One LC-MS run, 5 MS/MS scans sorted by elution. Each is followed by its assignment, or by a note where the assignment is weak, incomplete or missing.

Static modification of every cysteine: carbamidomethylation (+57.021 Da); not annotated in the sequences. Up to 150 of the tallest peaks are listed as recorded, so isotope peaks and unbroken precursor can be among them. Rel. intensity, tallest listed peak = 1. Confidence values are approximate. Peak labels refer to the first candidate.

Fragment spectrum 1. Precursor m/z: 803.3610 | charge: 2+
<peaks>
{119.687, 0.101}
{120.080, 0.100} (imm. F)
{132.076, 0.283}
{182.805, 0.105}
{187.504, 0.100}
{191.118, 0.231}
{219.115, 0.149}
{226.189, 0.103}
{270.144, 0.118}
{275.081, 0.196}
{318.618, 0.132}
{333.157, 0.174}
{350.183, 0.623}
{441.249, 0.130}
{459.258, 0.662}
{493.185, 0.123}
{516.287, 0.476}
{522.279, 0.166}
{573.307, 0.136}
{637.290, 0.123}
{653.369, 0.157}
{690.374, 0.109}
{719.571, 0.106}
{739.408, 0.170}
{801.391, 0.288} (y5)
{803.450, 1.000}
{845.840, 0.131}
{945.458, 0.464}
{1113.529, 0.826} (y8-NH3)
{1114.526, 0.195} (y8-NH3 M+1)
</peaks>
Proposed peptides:
  M(ox)QAETEVRYCFR: low
Precursor neutral mass: 1604.707 Da

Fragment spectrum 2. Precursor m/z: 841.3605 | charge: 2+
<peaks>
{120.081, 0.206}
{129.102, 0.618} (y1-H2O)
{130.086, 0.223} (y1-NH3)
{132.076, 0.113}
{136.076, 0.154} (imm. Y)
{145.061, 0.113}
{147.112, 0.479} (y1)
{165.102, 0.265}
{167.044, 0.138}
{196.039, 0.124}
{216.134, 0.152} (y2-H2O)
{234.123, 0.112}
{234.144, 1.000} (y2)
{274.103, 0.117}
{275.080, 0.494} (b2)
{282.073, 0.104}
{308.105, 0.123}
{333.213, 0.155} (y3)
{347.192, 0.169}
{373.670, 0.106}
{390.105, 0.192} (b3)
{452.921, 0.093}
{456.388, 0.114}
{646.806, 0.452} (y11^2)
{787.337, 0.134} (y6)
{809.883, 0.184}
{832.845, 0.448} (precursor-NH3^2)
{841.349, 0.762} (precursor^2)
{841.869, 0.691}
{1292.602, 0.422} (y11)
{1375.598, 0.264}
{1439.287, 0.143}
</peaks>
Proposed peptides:
  NCDPTGHLCMYVSK: high
Theoretical neutral mass: 1680.7058 Da | Explained intensity: 64% | Source protein: Tr-type G domain-containing protein (TRIADDRAFT_37398, B3RSP1) | Protein positions: 357-370 | Precursor neutral mass: 1680.706 Da

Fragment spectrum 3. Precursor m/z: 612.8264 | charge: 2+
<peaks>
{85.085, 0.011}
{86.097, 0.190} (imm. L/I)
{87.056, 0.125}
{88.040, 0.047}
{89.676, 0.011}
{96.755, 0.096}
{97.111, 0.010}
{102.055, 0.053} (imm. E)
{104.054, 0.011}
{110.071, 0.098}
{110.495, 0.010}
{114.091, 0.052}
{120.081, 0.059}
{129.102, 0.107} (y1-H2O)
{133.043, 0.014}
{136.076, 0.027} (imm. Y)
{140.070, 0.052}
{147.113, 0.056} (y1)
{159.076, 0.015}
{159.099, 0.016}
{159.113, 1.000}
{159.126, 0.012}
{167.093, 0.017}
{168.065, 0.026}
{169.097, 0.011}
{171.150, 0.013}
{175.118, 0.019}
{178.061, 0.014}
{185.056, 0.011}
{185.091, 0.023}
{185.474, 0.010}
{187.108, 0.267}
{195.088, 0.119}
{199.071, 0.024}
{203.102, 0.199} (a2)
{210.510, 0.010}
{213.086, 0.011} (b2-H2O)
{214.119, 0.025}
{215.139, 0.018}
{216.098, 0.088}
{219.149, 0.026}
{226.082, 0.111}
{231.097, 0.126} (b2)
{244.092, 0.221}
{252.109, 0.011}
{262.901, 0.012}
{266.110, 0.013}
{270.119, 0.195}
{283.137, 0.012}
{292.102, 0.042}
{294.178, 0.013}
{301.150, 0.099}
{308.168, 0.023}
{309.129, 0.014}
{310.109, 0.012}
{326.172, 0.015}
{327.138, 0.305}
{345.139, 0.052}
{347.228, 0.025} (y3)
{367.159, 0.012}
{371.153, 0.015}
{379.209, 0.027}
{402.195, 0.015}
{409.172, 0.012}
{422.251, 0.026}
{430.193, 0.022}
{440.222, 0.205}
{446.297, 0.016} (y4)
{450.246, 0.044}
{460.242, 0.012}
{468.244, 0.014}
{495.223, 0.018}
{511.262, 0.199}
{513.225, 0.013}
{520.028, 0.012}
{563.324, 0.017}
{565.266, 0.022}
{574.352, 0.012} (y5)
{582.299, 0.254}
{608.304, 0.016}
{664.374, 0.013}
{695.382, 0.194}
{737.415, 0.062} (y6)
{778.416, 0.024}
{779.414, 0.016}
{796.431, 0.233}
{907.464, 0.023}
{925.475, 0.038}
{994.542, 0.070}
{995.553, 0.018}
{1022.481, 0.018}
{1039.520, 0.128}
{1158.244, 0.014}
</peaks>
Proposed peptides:
  TESGLYQVSLK: high
Theoretical neutral mass: 1223.6398 Da | Explained intensity: 14% | Source protein: Peptidase M3A/M3B catalytic domain-containing protein (TRIADDRAFT_22587, B3RQH1) | Protein positions: 195-205 | Precursor neutral mass: 1223.638 Da
Looks chimeric with: SVNETLAALGHN, 2+, precursor 613.31. Ions: b2 187.108, y2 270.119, b3 301.150, y3 327.138, b4 430.193, y4 440.222, y5 511.262, y6 582.299, y7 695.382, y8 796.431, y9 925.475, y10 1039.520

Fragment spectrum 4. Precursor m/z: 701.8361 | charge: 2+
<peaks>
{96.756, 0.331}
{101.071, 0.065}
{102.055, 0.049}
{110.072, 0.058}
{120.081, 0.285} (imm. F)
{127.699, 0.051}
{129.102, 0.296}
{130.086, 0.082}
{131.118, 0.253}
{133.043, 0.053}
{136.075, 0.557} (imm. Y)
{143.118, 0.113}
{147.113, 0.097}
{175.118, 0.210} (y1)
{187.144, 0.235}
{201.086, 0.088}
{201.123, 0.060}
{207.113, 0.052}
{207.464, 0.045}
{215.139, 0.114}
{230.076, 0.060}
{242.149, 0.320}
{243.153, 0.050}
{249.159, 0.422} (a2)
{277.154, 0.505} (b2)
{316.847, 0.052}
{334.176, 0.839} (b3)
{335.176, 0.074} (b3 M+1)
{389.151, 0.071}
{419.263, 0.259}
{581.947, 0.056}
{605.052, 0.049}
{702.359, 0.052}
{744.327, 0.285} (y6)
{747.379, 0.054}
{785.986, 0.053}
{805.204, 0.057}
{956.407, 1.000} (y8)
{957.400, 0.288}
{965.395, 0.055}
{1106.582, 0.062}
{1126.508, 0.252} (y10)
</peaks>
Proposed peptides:
  IYGIPDSGFYDR: high
Theoretical neutral mass: 1401.6565 Da | Explained intensity: 55% | Source protein: Uncharacterized protein (TRIADDRAFT_55173, B3RU66) | Protein positions: 425-436 | Precursor neutral mass: 1401.658 Da

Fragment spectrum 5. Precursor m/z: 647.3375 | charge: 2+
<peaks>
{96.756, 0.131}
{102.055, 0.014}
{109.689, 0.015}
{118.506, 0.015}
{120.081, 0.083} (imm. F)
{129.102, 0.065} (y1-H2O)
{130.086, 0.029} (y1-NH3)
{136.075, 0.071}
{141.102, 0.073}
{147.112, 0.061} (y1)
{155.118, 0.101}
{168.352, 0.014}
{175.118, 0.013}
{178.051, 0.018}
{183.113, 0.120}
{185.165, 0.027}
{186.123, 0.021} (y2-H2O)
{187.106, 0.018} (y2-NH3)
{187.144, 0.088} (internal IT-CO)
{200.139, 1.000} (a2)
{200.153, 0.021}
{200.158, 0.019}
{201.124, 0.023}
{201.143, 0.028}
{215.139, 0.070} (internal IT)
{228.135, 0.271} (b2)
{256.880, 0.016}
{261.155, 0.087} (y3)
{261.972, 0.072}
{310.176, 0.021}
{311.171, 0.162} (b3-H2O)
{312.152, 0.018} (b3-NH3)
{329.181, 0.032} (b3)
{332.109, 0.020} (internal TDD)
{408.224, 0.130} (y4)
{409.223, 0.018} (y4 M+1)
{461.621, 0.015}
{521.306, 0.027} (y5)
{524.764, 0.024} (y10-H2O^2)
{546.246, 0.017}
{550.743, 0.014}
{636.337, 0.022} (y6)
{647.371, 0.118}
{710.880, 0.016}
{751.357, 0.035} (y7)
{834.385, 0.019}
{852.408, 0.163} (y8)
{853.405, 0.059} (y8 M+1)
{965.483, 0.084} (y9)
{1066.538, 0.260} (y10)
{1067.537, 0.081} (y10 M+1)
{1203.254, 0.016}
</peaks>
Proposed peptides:
  NITLTDDIFGGK: very high
Theoretical neutral mass: 1292.6612 Da | Explained intensity: 74% | Source protein: Lipoxygenase domain-containing protein (TRIADDRAFT_63720, B3RR87) | Protein positions: 38-49 | Precursor neutral mass: 1292.660 Da

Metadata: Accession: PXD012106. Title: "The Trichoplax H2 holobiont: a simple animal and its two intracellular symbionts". Sample source (organism): Trichoplax sp. H2. Metaproteomics of whole Trichoplax H2 animals hosting two intracellular bacterial symbionts. Pooled samples of 10 or 30 individuals were analysed to characterise symbiont physiology. No experimental contrast between conditions is designed. Sample details: material: whole animals. Proteolytic enzyme: trypsin. Acquired on Q Exactive with HCD.